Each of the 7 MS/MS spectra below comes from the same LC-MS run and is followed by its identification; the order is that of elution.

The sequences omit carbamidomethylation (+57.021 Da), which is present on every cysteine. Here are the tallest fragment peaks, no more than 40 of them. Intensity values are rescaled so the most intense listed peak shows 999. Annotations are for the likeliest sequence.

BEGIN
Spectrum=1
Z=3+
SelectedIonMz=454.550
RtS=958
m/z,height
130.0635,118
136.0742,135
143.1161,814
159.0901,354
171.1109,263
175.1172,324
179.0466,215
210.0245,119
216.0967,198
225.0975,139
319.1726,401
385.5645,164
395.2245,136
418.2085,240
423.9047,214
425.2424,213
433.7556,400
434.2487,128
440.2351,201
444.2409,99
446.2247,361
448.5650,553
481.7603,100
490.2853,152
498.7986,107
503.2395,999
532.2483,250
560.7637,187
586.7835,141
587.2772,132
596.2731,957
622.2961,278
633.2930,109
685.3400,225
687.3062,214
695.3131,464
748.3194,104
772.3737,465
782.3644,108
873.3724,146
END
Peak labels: 175.12 = y1 +R | 319.17 = y3 +GS | 633.29 = y6 +QAD | 748.32 = y7 +D | 503.24 = y9^2 +TR | 596.27 = y11^2 +AD | 171.11 = b2 +AV | 587.28 = y11-H2O^2 | 143.12 = a2
Peptide call: AVADTRDQADGSR [high]
Mods: none
Share of listed intensity explained: 38%
Observed mass: 1360.628 Da

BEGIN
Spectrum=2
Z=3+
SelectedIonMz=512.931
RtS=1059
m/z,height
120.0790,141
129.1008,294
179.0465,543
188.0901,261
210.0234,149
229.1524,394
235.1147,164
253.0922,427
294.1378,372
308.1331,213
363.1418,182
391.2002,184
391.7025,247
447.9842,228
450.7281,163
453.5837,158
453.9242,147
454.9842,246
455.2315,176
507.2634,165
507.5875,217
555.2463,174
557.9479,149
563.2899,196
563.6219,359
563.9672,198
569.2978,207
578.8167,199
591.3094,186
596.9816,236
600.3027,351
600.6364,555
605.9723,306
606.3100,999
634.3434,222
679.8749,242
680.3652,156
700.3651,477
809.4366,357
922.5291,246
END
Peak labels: 179.05 = y1 +C | 809.44 = y6 | 922.53 = y7 +L | 578.82 = y9^2 +PH | 700.37 = y11^2 +DQ | 253.09 = b2 +HD | 308.13 = b5^2 +QPH | 679.87 = b11^2 | 634.34 = y10-NH3^2 | 363.14 = b3-H2O | 507.26 = p-NH3^3 | 120.08 = imm(F)
Peptide call: HDQPHLKRKAFC [high]
Mods: only the fixed ones
Share of listed intensity explained: 31%
Observed mass: 1535.771 Da

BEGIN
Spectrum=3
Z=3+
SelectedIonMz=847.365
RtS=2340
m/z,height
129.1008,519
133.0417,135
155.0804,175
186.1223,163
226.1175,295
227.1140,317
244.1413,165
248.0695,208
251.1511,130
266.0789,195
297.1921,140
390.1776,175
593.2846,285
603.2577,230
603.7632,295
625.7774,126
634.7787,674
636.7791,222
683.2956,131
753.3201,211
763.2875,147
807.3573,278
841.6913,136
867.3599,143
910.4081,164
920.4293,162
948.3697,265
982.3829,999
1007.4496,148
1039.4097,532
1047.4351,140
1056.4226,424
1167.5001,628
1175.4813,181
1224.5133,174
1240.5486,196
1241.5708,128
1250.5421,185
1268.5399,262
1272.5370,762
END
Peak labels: 266.08 = y2 +CS | 603.26 = y5 +HLS | 763.29 = y6 +C | 948.37 = y8 +NA | 1047.44 = y9 +V | 1175.48 = y11 +GA | 1272.54 = y12 +P | 636.78 = y12^2 | 244.14 = b2 +SR | 593.28 = b4 +YW | 753.32 = b5 +C | 867.36 = b6 +N | 982.38 = b7 +D | 1039.41 = b8 +G | 1167.50 = b9 +K | 1268.54 = b10 +T | 634.78 = b10^2 | 683.30 = b11^2 +P | 248.07 = y2-H2O | 227.11 = b2-NH3 | 390.18 = b3-NH3 | 1250.54 = b10-H2O | 625.78 = b10-H2O^2 | 1240.55 = a10 | 841.69 = p-NH3^3 | 155.08 = internal PG | 186.12 = internal GK | 226.12 = internal PGA | 251.15 = internal HL | 133.04 = imm(C(cam))
Peptide call: SRYWCNDGKTPGAVNACHLSCS [high]
Mods: only the fixed ones
Share of listed intensity explained: 78%
Observed mass: 2539.073 Da

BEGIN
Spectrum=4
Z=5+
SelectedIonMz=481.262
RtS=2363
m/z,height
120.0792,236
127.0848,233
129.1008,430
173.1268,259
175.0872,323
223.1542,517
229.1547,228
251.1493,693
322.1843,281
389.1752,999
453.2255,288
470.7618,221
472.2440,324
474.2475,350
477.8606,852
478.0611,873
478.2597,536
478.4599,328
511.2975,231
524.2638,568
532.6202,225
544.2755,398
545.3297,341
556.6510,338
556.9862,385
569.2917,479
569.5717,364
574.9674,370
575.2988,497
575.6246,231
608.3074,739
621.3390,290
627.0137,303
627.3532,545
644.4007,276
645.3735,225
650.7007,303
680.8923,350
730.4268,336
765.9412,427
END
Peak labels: 545.33 = y4 | 644.40 = y5 +V | 680.89 = y11^2 | 730.43 = y12^2 +V | 765.94 = y13^2 +A | 556.65 = y14^3 +H | 627.01 = y16^3 +PN | 650.70 = y17^3 +A | 251.15 = b2 +HL | 322.18 = b3 +A | 453.23 = b4 +M | 524.26 = b5 +A | 544.28 = b15^3 | 129.10 = y1-H2O | 223.15 = a2 | 477.86 = p-NH3^5 | 474.25 = internal VSRM | 478.06 = p-NH3^5 13C | 478.26 = p-NH3^5 13C2 | 478.46 = p-NH3^5 13C3 | 556.99 = y14^3 13C | 627.35 = y16^3 13C
Peptide call: HLAMAPNHAVVSRMDKVERLK [high]
Mods: none
Share of listed intensity explained: 60%
Observed mass: 2401.274 Da

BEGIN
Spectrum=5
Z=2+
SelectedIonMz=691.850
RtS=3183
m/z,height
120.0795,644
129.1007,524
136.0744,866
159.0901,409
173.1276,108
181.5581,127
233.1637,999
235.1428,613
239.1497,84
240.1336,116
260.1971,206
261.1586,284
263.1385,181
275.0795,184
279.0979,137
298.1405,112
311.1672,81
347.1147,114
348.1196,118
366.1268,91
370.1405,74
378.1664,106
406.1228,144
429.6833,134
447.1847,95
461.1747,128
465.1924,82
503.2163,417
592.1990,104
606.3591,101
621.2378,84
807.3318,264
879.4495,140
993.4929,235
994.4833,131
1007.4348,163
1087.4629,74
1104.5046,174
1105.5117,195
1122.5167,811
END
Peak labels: 260.20 = y2 +KL | 606.36 = y5 +FAQ | 879.45 = y8 +GSE | 993.49 = y9 +N | 261.16 = b2 +FI | 233.16 = a2 | 120.08 = imm(F)
Peptide call: FIENGSEFAQKL [fairly high]
Mods: none
Share of listed intensity explained: 27%
Observed mass: 1381.685 Da

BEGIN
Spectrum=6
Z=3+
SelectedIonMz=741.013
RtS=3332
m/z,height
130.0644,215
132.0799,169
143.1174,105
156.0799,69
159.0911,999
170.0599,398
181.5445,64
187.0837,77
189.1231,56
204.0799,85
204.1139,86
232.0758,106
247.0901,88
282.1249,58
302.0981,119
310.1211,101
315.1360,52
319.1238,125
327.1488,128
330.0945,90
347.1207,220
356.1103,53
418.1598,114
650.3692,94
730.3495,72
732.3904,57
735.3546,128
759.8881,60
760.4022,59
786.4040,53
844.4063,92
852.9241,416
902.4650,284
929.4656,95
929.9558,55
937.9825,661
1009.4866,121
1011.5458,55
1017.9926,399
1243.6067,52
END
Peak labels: 189.12 = y2 +GL | 759.89 = y12^2 | 852.92 = y14^2 +GE | 902.47 = y15^2 +V | 937.98 = y16^2 +A | 1017.99 = y17^2 +C | 347.12 = b2 +WC | 418.16 = b3 +A | 844.41 = y14-NH3^2 | 929.47 = y16-NH3^2 | 1009.49 = y17-NH3^2 | 319.12 = a2 | 735.35 = p-NH3^3 | 232.08 = internal CA | 315.14 = internal GEQ | 159.09 = imm(W)
Peptide call: WCAVGEQELRKCNQWSGL [fairly high]
Mods: only the fixed ones
Share of listed intensity explained: 62%
Observed mass: 2220.017 Da

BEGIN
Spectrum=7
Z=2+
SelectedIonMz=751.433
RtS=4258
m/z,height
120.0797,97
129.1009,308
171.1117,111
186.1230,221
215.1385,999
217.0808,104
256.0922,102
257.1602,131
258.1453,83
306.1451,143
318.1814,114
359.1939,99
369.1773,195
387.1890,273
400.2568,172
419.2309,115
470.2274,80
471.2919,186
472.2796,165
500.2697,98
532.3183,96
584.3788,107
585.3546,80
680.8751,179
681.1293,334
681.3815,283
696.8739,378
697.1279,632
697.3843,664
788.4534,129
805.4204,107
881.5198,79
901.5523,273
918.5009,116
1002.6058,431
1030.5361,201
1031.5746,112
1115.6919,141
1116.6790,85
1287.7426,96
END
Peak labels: 215.14 = y2 +PV | 400.26 = y4 +GK | 471.29 = y5 +A | 584.38 = y6 +L | 901.55 = y9 +GFL | 1002.61 = y10 +T | 1115.69 = y11 +I | 171.11 = b2 +LG | 258.15 = b3 +S | 387.19 = b4 +E | 500.27 = b5 +I | 805.42 = b8 +TGF | 918.50 = b9 +L | 1031.57 = b10 +L | 1287.74 = b13 +AGK | 369.18 = b4-H2O | 359.19 = a4 | 472.28 = a5 | 186.12 = internal GK | 217.08 = internal SE | 257.16 = internal AGK | 306.15 = internal TGF | 318.18 = internal GFL | 419.23 = internal ITGF | 120.08 = imm(F)
Peptide call: LGSEITGFLLAGKPV [high]
Mods: none
Share of listed intensity explained: 56%
Observed mass: 1500.851 Da

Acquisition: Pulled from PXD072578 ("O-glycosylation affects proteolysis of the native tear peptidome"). Origin (species): Homo sapiens. Experimental condition: material: tear fluid; extract: endogenous peptides (10 kDa filtrate). Digestion protocol: none (no protease). The instrument in this experiment was Orbitrap Eclipse; ions were fragmented by HCD.